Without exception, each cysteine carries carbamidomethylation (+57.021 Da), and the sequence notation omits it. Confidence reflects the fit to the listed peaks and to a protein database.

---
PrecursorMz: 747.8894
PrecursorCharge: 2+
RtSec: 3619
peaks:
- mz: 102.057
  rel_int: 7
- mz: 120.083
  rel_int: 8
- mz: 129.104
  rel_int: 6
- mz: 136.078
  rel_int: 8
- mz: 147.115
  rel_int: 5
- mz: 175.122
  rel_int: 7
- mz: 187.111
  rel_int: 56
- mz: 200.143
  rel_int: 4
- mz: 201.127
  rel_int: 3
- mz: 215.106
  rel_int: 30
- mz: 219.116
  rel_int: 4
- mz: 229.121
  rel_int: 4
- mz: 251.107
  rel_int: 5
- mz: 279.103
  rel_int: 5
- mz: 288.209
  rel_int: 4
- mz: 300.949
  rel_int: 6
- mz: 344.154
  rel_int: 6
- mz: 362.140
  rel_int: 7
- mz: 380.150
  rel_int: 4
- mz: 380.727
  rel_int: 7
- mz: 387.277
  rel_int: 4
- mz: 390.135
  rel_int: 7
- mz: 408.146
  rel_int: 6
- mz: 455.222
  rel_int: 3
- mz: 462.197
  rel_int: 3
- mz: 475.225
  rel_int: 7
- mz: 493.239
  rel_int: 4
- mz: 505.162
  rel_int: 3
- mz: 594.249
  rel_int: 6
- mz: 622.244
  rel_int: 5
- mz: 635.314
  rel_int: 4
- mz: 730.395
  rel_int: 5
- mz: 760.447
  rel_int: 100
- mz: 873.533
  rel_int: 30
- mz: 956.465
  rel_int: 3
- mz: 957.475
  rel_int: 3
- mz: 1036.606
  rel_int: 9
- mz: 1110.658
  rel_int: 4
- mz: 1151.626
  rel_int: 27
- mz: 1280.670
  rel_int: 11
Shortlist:
- DVEN[Deamidated]YIPFEVLR	0.99
Mods: deamidation on N4
Formula: C69H103N15O22
Precursor mass error: +16.1 ppm
Explained intensity: 82%
Source protein: Small ribosomal subunit protein uS9 (rpsI, A0A1D2KUU8)
Location: 34-45
Species: Brochothrix thermosphacta
Measured neutral mass: 1493.764 Da
Order not fixed by the main ion series: D1-V2, P7-E9
Fragment ions: {"y(1)": 175.12, "y(2)": 288.21, "y(3)": 387.28, "y(6)": 760.45, "y(6)(2+)": 380.73, "y(7)": 873.53, "y(8)": 1036.61, "y(9)": 1151.63, "y(10)": 1280.67, "b(2)": 215.11, "b(3)": 344.15, "b(5)": 622.24, "a(2)": 187.11, "a(5)": 594.25, "internal-VE-CO": 201.13, "internal-VE": 229.12, "internal-N[Deamidated]Y-CO": 251.11, "internal-N[Deamidated]Y": 279.10, "internal-EN[Deamidated]Y-H2O": 390.14, "internal-EN[Deamidated]Y": 408.15, "imm(E)": 102.06, "imm(F)": 120.08, "imm(Y)": 136.08}

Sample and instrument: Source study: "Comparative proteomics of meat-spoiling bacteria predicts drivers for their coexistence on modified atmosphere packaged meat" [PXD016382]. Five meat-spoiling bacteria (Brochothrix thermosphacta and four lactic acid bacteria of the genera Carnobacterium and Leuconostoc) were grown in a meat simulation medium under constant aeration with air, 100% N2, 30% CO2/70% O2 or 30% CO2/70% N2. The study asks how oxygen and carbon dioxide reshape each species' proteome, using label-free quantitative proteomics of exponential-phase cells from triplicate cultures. Conditions of this sample: material: bacterial cells; medium: meat simulation medium; time: exponential growth phase. The proteins had been digested by trypsin. The mass spectrometer used was Q Exactive HF-X, with HCD as the fragmentation method.